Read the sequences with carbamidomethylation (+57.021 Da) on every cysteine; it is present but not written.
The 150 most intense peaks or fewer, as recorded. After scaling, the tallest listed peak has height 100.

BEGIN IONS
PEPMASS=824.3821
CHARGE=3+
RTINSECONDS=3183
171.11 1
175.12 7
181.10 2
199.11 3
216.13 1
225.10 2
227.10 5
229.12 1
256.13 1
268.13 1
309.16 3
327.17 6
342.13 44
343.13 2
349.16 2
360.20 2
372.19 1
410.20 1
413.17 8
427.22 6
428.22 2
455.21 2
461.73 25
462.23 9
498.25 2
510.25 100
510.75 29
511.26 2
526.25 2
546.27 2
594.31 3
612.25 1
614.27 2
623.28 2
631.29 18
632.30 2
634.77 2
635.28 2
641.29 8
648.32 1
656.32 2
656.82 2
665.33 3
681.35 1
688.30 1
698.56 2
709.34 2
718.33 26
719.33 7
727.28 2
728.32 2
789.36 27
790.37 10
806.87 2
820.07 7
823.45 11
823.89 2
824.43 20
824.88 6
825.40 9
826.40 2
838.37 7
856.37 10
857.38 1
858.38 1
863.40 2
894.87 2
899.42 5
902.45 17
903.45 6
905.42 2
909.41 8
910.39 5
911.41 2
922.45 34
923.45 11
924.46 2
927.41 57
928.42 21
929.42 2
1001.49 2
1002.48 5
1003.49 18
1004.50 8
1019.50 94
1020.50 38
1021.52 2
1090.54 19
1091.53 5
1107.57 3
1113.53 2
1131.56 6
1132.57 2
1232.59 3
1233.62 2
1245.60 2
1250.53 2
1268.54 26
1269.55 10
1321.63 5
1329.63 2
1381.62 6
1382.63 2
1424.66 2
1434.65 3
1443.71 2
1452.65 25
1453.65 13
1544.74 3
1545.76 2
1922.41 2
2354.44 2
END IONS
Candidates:
#1 HSLSSESQAPEDIAPPGSSPHANR - 0.90
Mods: none | Formula: C102H159N33O39 | Calculated monoisotopic mass: 2470.1473 Da | Precursor error: -9.2 ppm | Intensity explained: 68% | Cleavages seen: 13 of 23 | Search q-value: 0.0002 | Protein match: Epidermal growth factor receptor kinase substrate 8-like protein 2 (Eps8l2, Q99K30) | Location: 465-488 | Taxon: Mus musculus | Precursor neutral mass: 2470.124 Da | Residues the ladder does not order: H1-S2, L3-E6, P10-D12, P16-S18, P20-H21, A22-N23
Matched peaks: 175.12 [y1]; 360.20 [y3]; 594.31 [y5]; 681.35 [y6]; 922.45 [y9]; 461.73 [y9(2+)]; 1019.50 [y10]; 510.25 [y10(2+)]; 1090.54 [y11]; 1544.74 [y15]; 225.10 [b2]; 641.29 [b6]; 728.32 [b7]; 856.37 [b8]; 927.41 [b9]; 1268.54 [b12]; 634.77 [b12(2+)]; 1381.62 [b13]; 1452.65 [b14]; 905.42 [y9-NH3]; 1001.49 [y10-H2O]; 623.28 [b6-H2O]; 838.37 [b8-H2O]; 909.41 [b9-H2O]; 910.39 [b9-NH3]; 1250.53 [b12-H2O]; 1434.65 [b14-H2O]; 899.42 [a9]; 1424.66 [a14]; 199.11 [internal-PE-CO]; 227.10 [internal-PE]; 229.12 [internal-DI]; 342.13 [internal-PED]; 413.17 [internal-APED]; 455.21 [internal-PEDI]; 526.25 [internal-PEDIA]; 343.13 [internal-PED isotope]; 462.23 [y9(2+) isotope]; 510.75 [y10(2+) isotope]; 511.26 [y10(2+) 2nd isotope]; 857.38 [b8 isotope]; 858.38 [b8 2nd isotope]; 923.45 [y9 isotope]; 924.46 [y9 2nd isotope]; 928.42 [b9 isotope]; 929.42 [b9 2nd isotope]; 1020.50 [y10 isotope]; 1091.53 [y11 isotope]; 1382.63 [b13 isotope]

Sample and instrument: This sample is of Mus musculus origin. Sample conditions: strain: Pkd1 flox/flox; Pax8rtTA; TetOCre; material: primary kidney cell culture; extract: anti-Anks3 immunoprecipitate, 75 kDa gel band. Protease for the digest: trypsin. MS instrument: Q Exactive Plus.